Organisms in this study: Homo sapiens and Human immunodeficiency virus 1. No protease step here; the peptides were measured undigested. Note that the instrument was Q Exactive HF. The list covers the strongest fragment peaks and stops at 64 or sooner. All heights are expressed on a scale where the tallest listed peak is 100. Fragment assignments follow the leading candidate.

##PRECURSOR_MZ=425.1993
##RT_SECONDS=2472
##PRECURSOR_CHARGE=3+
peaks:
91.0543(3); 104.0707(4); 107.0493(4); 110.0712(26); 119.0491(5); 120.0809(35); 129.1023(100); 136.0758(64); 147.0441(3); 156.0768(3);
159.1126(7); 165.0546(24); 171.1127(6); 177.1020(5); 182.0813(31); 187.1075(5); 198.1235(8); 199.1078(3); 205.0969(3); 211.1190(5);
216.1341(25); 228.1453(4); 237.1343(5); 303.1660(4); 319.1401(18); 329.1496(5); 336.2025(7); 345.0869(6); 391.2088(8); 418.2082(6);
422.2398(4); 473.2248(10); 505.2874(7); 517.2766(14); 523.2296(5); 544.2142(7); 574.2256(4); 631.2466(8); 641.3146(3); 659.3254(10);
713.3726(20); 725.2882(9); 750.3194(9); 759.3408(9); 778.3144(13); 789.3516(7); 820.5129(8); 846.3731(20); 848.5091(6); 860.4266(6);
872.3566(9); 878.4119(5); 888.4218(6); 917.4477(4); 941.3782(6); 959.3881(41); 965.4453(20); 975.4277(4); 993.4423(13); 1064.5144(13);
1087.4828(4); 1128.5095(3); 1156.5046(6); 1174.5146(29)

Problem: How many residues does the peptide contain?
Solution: Residues: 11.

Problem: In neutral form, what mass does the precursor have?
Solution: Take the m/z, subtract 1.00728, multiply what remains by 3, and you get 1272.576 Da.

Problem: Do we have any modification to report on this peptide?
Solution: Nope.

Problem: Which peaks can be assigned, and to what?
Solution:
182.0813 → y1
329.1496 → y2
523.2296 → y4
725.2882 → y6
872.3566 → y7
959.3881 → y8
1087.4828 → y9
1174.5146 → y10
187.1075 → b2
888.4218 → b8
473.2248 → b9^2+
941.3782 → y8-H2O
1156.5046 → y10-H2O
159.1126 → a2
860.4266 → a8
303.1660 → internal SKS
110.0712 → immonium H
120.0809 → immonium F
136.0758 → immonium Y

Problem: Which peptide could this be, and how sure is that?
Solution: VSKSFSDHGFY (firm)

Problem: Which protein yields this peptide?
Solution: PALM2-AKAP2 fusion protein (PALM2AKAP2, Q9Y2D5, Homo sapiens), residues 771 to 781.

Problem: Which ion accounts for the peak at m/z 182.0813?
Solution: At m/z 182.0813 the ion is y1, which denotes the last residue (Y), charge 1+.

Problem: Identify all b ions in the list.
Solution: b2, b8 and b9.

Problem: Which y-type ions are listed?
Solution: y1, y2, y4, y6, y7, y8, y9 and y10.